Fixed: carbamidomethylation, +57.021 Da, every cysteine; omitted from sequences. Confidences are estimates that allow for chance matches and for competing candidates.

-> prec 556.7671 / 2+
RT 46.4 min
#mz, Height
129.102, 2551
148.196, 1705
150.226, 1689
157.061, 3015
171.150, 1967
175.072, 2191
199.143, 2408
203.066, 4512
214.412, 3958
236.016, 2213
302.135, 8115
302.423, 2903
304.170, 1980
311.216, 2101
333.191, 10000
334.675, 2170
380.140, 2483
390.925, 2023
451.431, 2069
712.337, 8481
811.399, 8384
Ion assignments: 333.19 (y2 +WK), 712.34 (y5 +YTD), 811.40 (y6 +V), 203.07 (b2 +SD), 302.14 (b3 +V), 129.10 (y1-18), 175.07 (a2), 171.15 (internal VV-28), 199.14 (internal VV)
Interpretation: SDVVYTDWK
How sure: 99%
Alternative assignments: -
Molecular formula: C51H73N11O17 | Theoretical neutral mass: 1111.5186 Da | Precursor mass error: +0.9 ppm | Explained intensity: 63% | Source protein: Alpha-1-acid glycoprotein 1 (ORM1, P02763) | Taxon: Homo sapiens | Measured neutral mass: 1111.520 Da

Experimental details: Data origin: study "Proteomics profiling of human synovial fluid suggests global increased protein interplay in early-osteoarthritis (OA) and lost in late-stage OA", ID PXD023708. The sample was taken from Homo sapiens. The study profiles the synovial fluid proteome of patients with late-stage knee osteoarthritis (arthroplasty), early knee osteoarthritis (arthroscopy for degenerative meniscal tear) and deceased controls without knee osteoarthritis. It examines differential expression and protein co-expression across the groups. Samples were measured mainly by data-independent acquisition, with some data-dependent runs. Recorded for this sample: material: synovial fluid. Proteolysis was carried out with trypsin. The spectra come from Q Exactive HF-X, and fragmentation was by HCD.